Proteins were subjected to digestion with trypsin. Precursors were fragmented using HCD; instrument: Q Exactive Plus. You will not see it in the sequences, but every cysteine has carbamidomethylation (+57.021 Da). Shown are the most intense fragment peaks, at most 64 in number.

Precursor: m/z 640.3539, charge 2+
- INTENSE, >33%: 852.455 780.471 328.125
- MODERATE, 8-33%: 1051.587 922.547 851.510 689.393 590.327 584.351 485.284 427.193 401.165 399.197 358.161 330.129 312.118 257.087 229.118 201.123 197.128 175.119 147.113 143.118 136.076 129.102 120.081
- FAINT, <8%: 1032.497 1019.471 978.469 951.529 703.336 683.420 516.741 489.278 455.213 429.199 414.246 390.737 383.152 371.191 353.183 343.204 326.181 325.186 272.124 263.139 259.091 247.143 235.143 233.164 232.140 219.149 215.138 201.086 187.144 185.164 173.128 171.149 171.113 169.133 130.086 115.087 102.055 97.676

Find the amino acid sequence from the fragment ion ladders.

The precursor is at m/z 640.3539, its charge is 2+, and its neutral mass is 1278.693 Da.

y ions: C-terminus first, starting mass water plus a proton (19.018):
y1 175.119: +156.101 = R
y? 414.246: +239.127 = a gap, left open
y? 485.284: +71.038 = A
y? 584.351: +99.067 = V
y? 683.420: +99.069 = V
y? 780.471: +97.051 = P
y? 851.510: +71.039 = A
y? 922.547: +71.037 = A
y? 1051.587: +129.040 = E
From the final y ion to the whole peptide (MH+): 228.11 = a gap that may be D + L/I, or E + V (this step gives no order)

Here is the b series, read from the N-terminus and starting from a proton (1.007):
b2 229.118: +228.111 = a gap that may be D + L/I, or E + V, or M + P (this step gives no order)
b3 358.161: +129.043 = E
b4 429.199: +71.038 = A

Result: [228.111 Da]EAAPVVA[239.127 Da]R, incomplete where a mass is shown.

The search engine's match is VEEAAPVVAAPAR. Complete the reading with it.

228.111 Da is VE, whose residues add up to 228.111.
239.127 Da is APA, whose residues add up to 239.127.
The whole peptide comes to 1278.693 Da, against 1278.693 measured.

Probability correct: 99%
What each peak is: 102.055 -> imm(E), 175.119 -> y1, 201.123 -> a2, 229.118 -> b2, 272.124 -> internal-EAA, 312.118 -> internal-EEA-18, 326.181 -> y3-17, 330.129 -> internal-EEA, 358.161 -> b3, 390.737 -> y8(2+), 401.165 -> internal-EEAA, 414.246 -> y4, 429.199 -> b4, 485.284 -> y5, 584.351 -> y6, 683.420 -> y7, 780.471 -> y8, 851.510 -> y9, 922.547 -> y10, 1051.587 -> y11